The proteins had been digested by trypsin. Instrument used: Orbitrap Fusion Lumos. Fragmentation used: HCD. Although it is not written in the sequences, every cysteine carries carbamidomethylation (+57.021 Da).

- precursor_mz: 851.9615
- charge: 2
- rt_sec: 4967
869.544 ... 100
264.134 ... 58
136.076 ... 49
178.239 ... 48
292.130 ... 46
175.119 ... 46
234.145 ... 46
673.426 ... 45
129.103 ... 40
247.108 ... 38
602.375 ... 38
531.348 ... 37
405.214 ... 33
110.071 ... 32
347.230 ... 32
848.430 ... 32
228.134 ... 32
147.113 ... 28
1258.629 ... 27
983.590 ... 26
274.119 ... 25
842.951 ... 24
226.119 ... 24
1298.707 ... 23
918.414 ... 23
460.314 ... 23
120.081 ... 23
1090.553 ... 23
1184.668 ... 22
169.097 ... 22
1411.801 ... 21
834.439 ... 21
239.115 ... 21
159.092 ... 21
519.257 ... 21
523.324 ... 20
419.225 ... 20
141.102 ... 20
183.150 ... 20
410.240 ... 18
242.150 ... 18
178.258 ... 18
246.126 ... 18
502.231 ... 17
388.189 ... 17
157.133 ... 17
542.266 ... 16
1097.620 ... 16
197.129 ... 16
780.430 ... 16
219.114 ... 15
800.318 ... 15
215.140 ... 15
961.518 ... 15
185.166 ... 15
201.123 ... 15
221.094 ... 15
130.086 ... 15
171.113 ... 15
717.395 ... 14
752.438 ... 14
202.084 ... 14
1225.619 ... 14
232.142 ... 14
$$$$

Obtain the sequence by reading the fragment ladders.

The neutral mass is 1701.908 Da for the 2+ precursor at m/z 851.9615.

y ladder (C-terminus first), start = water + proton (19.018):
y1 147.113: +128.095 = K
y2 234.145: +87.032 = S
y3 347.230: +113.085 = L/I
y4 460.314: +113.084 = L/I
y5 531.348: +71.034 = A
y7 673.426: +142.078 = a mass that would fit A + A
y9 869.544: +196.118 = a gap consistent with P + V
y10 983.590: +114.046 = N
y12 1184.668: +201.078 = a gap consistent with N + S
y13 1298.707: +114.039 = N
y14 1411.801: +113.094 = L/I
MH+ - last y ion: 291.11 = a gap consistent with Q + Y

Take a proton (1.007) as the start and read the b series from the N-terminus:
b2 292.130: +291.123 = a gap consistent with Q + Y
b3 405.214: +113.084 = L/I
b4 519.257: +114.043 = N

These singly charged ions give only part of the sequence: (291.123 Da)LN(201.078 Da)N(196.118 Da)(142.078 Da)ALLSK. Leu and Ile weigh the same, so both are written L.

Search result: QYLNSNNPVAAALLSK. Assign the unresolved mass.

Gap 291.123 -> QY (291.122)
Gap 201.078 -> SN (201.075)
Gap 196.118 -> PV (196.121)
Gap 142.078 -> AA (142.074)
Its calculated mass is 1701.905 Da, and the precursor gives 1701.908.

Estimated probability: 99%
Annotated peaks: {"147.113": "y1", "234.145": "y2", "347.230": "y3", "460.314": "y4", "531.348": "y5", "673.426": "y7", "869.544": "y9", "983.590": "y10", "1184.668": "y12", "1298.707": "y13", "1411.801": "y14", "292.130": "b2", "405.214": "b3", "519.257": "b4", "129.103": "y1-H2O", "130.086": "y1-NH3", "274.119": "b2-H2O", "388.189": "b3-NH3", "502.231": "b4-NH3", "264.134": "a2", "842.951": "parent-H2O(2+)", "171.113": "int VA", "197.129": "int PV", "201.123": "int LS", "202.084": "int NS", "228.134": "int LN", "242.150": "int VAA", "410.240": "int PVAAA", "523.324": "int PVAAAL", "136.076": "immonium Y"}